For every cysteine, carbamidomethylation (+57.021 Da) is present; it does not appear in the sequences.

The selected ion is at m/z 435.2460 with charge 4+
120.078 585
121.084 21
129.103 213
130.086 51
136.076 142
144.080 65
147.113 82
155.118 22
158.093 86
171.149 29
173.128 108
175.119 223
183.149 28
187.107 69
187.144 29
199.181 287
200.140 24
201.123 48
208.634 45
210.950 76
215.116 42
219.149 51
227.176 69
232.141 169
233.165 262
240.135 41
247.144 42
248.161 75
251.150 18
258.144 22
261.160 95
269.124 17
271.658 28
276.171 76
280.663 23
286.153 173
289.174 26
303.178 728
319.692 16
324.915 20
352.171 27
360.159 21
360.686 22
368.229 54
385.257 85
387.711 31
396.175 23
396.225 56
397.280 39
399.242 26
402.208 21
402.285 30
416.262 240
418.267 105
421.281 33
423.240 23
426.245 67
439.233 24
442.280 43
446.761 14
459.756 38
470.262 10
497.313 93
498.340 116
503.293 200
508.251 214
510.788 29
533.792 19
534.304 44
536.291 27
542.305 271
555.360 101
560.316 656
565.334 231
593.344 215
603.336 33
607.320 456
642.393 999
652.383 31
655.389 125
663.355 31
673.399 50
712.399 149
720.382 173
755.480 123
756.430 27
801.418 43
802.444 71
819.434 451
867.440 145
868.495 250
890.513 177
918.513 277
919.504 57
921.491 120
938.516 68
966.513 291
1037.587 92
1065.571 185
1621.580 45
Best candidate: KKNYADVVFIGSIAGR
P(correct): 99%
Modified residues: none | Elemental formula: C79H128N22O22 | Precursor mass error: -1.4 ppm | Explained intensity: 44% | Cleavages seen: 12 of 15 | Protein: Oxidoreductase (CAALFM_C401510WA, Q5AML3) | Protein's organism: Candida albicans | Observed mass: 1736.955 Da | Order not fixed by the main ion series: N3-Y4, A5-D6
Fragment assignments:
175.119,y1
232.141,y2
303.178,y3
416.262,y4
208.634,y4(2+)
503.293,y5
560.316,y6
280.663,y6(2+)
673.399,y7
129.103,b2(2+)
534.304,b4
360.686,b6(2+)
819.434,b7
918.513,b8
459.756,b8(2+)
1065.571,b9
158.093,y1-NH3
215.116,y2-NH3
286.153,y3-NH3
542.305,y6-H2O
271.658,y6-H2O(2+)
655.389,y7-H2O
352.171,b6-NH3(2+)
890.513,a8
173.128,internal-SI-CO
201.123,internal-SI
219.149,internal-VF-CO
233.165,internal-FI-CO
240.135,internal-IGS-H2O
247.144,internal-VF
258.144,internal-IGS
261.160,internal-FI
136.076,imm. Y

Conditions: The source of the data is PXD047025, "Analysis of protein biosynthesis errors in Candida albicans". Sample origin: Candida albicans. Conditions of this sample: strain: T0; genotype: wild type; material: cells; medium: YPD; time: exponential phase (OD 1.0-1.5). The digest was prepared with trypsin. Instrument used: Q Exactive.